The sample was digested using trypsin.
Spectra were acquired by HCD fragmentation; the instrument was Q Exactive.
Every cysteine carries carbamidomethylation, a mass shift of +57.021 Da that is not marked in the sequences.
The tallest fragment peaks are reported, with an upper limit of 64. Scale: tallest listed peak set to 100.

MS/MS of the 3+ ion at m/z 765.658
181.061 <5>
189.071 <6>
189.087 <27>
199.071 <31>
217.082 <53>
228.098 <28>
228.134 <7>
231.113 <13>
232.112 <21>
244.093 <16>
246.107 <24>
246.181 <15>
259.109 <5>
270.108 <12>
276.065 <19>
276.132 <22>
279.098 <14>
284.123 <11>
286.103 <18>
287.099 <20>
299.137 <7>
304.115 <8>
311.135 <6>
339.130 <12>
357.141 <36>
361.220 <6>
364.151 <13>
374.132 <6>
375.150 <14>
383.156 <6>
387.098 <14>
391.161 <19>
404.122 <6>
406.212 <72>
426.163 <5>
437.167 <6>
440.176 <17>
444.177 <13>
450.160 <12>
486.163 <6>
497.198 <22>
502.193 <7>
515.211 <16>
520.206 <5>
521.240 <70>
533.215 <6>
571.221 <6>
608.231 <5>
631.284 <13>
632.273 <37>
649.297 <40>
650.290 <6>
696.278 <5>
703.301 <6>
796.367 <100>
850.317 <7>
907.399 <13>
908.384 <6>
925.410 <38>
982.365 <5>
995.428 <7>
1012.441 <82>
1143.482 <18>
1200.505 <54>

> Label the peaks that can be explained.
[(246.181, "y2"), (406.212, "y3"), (521.240, "y4"), (649.297, "y5"), (796.367, "y6"), (925.410, "y7"), (1012.441, "y8"), (1143.482, "y9"), (1200.505, "y10"), (246.107, "b3"), (375.150, "b4"), (533.215, "b6"), (696.278, "b7"), (982.365, "b10"), (631.284, "y5-H2O"), (632.273, "y5-NH3"), (907.399, "y7-H2O"), (908.384, "y7-NH3"), (995.428, "y8-NH3"), (228.098, "b3-H2O"), (357.141, "b4-H2O"), (444.177, "b5-H2O"), (515.211, "b6-H2O"), (850.317, "b9-H2O"), (189.071, "internal GM"), (189.087, "internal SE-CO"), (199.071, "internal SE-H2O"), (217.082, "internal SE"), (228.134, "internal NL"), (244.093, "internal QD"), (276.065, "internal DC"), (276.132, "internal FQ"), (279.098, "internal YD"), (286.103, "internal SES-H2O"), (287.099, "internal DGN"), (304.115, "internal SES"), (364.151, "internal SEF"), (391.161, "internal FQD"), (404.122, "internal QDC"), (437.167, "internal SAYD"), (450.160, "internal YDGN"), (520.206, "internal EFQD")]

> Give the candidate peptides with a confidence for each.
SASESAYDGNLGMSEFQDCVK - 99%

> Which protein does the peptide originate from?
Rib72 protein-like protein (LMXM_36_6380, E9AU74), residues 677 to 697.

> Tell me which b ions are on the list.
b3, b4, b6, b7 and b10.

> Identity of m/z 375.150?
The ion observed at m/z 375.150 is b4. It represents the first 4 residues (SASE), charge 1+.

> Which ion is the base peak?
The signal at m/z 796.367 corresponds to y6, namely the last 6 residues (FQDCVK), charge 1+.